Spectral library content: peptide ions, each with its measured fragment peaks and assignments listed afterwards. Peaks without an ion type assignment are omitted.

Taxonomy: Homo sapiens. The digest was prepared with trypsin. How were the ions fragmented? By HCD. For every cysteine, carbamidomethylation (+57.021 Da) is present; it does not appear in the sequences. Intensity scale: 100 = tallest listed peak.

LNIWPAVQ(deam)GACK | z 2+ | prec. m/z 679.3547
```text
{129.103, 1.5} y1-H2O
{141.103, 5.4} internal PA-CO
{159.093, 9.5} immonium W
{169.098, 3.9} internal PA
{200.141, 6.6} a2
{211.109, 15.0} b2-NH3
{228.136, 100.0} b2
{268.167, 2.1} internal PAV
{272.178, 4.9} internal IW-CO
{300.173, 6.0} internal IW
{313.224, 3.4} a3
{323.210, 2.1} b3-H2O
{341.221, 21.4} b3
{355.179, 1.8} internal WPA
{414.216, 4.3} internal NIW
{416.209, 2.5} y8++
{499.307, 3.1} a4
{510.275, 1.5} b4-NH3
{527.301, 8.4} b4
{547.223, 6.9} y5-NH3
{564.245, 4.8} y5
{663.318, 7.3} y6
{734.352, 5.8} y7
{831.408, 69.5} y8
{1017.489, 16.6} y9
{1130.580, 2.8} y10
```
Confidence: secure

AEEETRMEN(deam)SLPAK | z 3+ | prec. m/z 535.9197
```text
{102.056, 65.3} immonium E
{104.054, 13.2} immonium M
{129.103, 59.8} y1-H2O
{130.087, 31.4} y1-NH3
{147.113, 57.1} y1
{173.093, 100.0} a2
{201.087, 80.9} b2
{201.123, 7.3} y2-NH3
{218.150, 10.0} y2
{297.191, 4.2} y3-H2O
{315.203, 73.4} y3
{369.214, 58.8} internal SLPA
{515.323, 18.0} y5
{574.295, 25.7} y10++
{638.815, 33.1} y11++
{694.336, 14.4} y12-H2O++
{694.825, 14.2} y12-NH3++
{703.336, 99.5} y12++
{758.851, 11.3} y13-H2O++
{759.353, 14.0} y13-H2O++ M+1
{767.854, 17.1} y13++
```
Confidence: secure